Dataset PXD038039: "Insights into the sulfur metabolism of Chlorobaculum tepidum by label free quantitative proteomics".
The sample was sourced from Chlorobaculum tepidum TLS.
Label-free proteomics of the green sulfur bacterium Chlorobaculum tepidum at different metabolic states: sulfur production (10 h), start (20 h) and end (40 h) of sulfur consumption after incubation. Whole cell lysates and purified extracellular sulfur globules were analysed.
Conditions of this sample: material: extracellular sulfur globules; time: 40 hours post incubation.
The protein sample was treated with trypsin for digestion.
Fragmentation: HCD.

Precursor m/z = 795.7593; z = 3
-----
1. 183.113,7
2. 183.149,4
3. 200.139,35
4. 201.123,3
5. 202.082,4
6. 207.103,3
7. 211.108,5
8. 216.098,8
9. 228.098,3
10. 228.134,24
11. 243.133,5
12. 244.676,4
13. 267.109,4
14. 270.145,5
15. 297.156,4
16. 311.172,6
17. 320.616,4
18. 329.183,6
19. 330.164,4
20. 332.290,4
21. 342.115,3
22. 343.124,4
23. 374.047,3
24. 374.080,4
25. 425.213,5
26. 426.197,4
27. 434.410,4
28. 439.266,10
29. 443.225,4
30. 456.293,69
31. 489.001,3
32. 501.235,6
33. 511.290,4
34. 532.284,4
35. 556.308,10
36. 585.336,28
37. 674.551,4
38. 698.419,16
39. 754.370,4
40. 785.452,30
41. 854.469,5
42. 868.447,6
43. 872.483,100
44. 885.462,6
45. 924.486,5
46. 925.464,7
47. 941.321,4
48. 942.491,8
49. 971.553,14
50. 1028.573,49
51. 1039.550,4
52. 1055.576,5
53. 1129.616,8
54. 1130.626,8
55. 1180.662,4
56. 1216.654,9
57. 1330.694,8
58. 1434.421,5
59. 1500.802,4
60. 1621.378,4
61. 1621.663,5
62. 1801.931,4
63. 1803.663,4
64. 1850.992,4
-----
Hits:
1. NLTNLSELGINSTGVSSLEPLAR	near certain
Monoisotopic mass: 2384.2547 Da
Cleavages seen: 16 of 22
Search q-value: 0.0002
Organism: Chlorobaculum tepidum
Measured neutral mass: 2384.256 Da
Assignments:
456.293 y4
585.336 y5
698.419 y6
785.452 y7
872.483 y8
971.553 y9
1028.573 y10
1129.616 y11
1216.654 y12
1330.694 y13
1500.802 y15
228.134 b2
329.183 b3
443.225 b4
556.308 b5
885.462 b8
942.491 b9
1055.576 b10
439.266 y4-17
854.469 y8-18
211.108 b2-17
311.172 b3-18
425.213 b4-18
426.197 b4-17
754.370 b7-18
868.447 b8-17
924.486 b9-18
925.464 b9-17
200.139 a2
183.113 LS-18 internal
201.123 LS internal
202.082 NS internal
216.098 TN internal
243.133 EL internal
330.164 LSE internal
1130.626 y11 iso1